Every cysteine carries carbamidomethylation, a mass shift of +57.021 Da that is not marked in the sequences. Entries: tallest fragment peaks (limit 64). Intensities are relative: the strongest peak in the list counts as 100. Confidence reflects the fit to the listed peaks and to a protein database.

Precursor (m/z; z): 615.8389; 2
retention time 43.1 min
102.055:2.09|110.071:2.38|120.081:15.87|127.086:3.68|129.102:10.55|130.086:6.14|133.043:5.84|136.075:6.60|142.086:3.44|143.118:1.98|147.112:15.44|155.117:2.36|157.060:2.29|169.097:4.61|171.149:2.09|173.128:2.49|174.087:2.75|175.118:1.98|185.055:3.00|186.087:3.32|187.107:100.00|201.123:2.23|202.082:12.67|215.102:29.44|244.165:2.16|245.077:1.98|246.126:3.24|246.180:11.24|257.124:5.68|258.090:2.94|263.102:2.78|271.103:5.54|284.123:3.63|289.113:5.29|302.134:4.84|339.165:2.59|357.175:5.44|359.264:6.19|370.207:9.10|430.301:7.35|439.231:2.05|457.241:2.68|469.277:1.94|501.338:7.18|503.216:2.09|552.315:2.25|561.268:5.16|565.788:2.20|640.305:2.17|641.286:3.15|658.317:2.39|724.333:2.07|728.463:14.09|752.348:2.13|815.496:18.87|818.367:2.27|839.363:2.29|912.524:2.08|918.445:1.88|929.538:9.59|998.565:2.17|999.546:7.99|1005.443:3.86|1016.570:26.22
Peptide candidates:
* DVSNSINAAIVK [secure, 99%]
Elemental formula: C52H91N15O19
Theoretical neutral mass: 1229.6616 Da
Bond coverage: 9 of 11
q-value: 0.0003
Source protein: Unconventional myosin-VI-like isoform X1 (LOC116306798, A0A6P8J413)
Residues: 866-877
Neutral mass: 1229.663 Da
Residues the ladder does not order: D1-V2, I6-N7
Fragment annotation: 147.112 (y1); 246.180 (y2); 359.264 (y3); 430.301 (y4); 501.338 (y5); 728.463 (y7); 815.496 (y8); 929.538 (y9); 1016.570 (y10); 215.102 (b2); 302.134 (b3); 129.102 (y1-H2O); 130.086 (y1-NH3); 998.565 (y10-H2O); 999.546 (y10-NH3); 284.123 (b3-H2O); 187.107 (a2); 173.128 (int. SI-CO); 174.087 (int. SN-CO); 186.087 (int. NA); 201.123 (int. SI); 202.082 (int. SN); 257.124 (int. NAA); 271.103 (int. SNS-H2O); 289.113 (int. SNS); 370.207 (int. INAA)

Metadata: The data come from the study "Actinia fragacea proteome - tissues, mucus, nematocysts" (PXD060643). Biological source: Actinia fragacea. Conditions of this sample: material: nematocysts; extract: SDT buffer protein extract, trypsin digest. Protein cleavage by trypsin. The mass spectrometer was Q Exactive HF.